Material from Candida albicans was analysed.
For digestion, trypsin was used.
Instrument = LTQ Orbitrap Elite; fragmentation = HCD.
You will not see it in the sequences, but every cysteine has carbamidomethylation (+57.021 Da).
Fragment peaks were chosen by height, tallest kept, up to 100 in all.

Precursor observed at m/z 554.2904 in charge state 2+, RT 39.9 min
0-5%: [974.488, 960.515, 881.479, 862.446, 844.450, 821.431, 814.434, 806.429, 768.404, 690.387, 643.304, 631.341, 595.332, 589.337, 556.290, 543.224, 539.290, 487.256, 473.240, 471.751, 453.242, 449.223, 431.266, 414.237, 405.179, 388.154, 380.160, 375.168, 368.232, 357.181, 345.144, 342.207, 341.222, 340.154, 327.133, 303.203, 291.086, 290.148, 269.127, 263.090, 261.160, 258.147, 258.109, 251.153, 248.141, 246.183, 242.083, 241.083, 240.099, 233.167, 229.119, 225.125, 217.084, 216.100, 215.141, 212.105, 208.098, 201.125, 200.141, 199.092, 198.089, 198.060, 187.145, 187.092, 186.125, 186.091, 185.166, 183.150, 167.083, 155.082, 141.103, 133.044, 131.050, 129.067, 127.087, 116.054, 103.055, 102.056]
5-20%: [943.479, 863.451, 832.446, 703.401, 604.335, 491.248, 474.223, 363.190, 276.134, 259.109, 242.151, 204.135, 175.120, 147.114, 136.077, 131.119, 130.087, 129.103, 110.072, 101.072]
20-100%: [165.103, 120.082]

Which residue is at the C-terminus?
K = lysine.

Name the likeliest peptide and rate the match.
FQEVIQSEK - confident, 99%

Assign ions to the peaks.
147.114 (y1 +K), 363.190 (y3 +SE), 491.248 (y4 +Q), 604.335 (y5 +I), 703.401 (y6 +V), 832.446 (y7 +E), 276.134 (b2 +FQ), 405.179 (b3 +E), 129.103 (y1-H2O), 130.087 (y1-NH3), 258.147 (y2-H2O), 473.240 (y4-H2O), 474.223 (y4-NH3), 814.434 (y7-H2O), 943.479 (y8-NH3), 471.751 (y8-H2O^2), 259.109 (b2-NH3), 388.154 (b3-NH3), 248.141 (a2), 198.089 (int QS-H2O), 201.125 (int EV-CO), 216.100 (int QS), 217.084 (int SE), 229.119 (int EV), 240.099 (int QE-H2O), 242.151 (int IQ), 258.109 (int QE), 327.133 (int QSE-H2O), 341.222 (int VIQ), 345.144 (int QSE), 357.181 (int QEV), 101.072 (Q immonium), 102.056 (E immonium), 120.082 (F immonium)

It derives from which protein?
ATP-dependent RNA helicase MSS116, mitochondrial (MSS116, Q5APM7), residues 479 to 487.

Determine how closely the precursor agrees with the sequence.
That is an error of +4.9 ppm, since the calculated m/z is 554.2877.

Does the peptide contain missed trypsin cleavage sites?
No missed cleavages.

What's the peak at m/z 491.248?
Ion: y4. m/z: 491.248. Corresponds to the last 4 residues (QSEK), charge 1+.